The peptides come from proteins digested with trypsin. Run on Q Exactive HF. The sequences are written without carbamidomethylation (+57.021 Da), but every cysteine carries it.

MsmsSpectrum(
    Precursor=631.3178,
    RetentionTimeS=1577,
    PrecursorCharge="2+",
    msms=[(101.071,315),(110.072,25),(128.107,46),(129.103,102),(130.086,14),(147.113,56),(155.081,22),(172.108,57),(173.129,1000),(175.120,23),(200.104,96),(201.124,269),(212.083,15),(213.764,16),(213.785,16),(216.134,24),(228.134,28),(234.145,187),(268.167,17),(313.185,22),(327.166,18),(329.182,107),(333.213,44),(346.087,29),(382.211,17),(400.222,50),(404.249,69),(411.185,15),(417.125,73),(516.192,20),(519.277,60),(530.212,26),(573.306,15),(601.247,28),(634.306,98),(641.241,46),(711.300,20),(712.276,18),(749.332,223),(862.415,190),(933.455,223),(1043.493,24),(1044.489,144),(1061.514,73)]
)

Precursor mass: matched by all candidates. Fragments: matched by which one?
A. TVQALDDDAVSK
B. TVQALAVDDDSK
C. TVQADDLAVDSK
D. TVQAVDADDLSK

A, which is TVQALDDDAVSK. The b and y ions that match come to 13 for A, 9 for B, 9 for C and 8 for D.

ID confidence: 99%
Annotation: 147.113 is y1, 234.145 is y2, 333.213 is y3, 404.249 is y4, 519.277 is y5, 634.306 is y6, 749.332 is y7, 862.415 is y8, 933.455 is y9, 1061.514 is y10, 201.124 is b2, 329.182 is b3, 400.222 is b4, 129.103 is y1-18, 130.086 is y1-17, 216.134 is y2-18, 1043.493 is y10-18, 1044.489 is y10-17, 382.211 is b4-18, 173.129 is a2, 172.108 is QA-28 internal, 200.104 is QA internal, 228.134 is VQ internal, 313.185 is QAL internal, 346.087 is DDD internal, 417.125 is DDDA internal, 101.071 is imm(Q)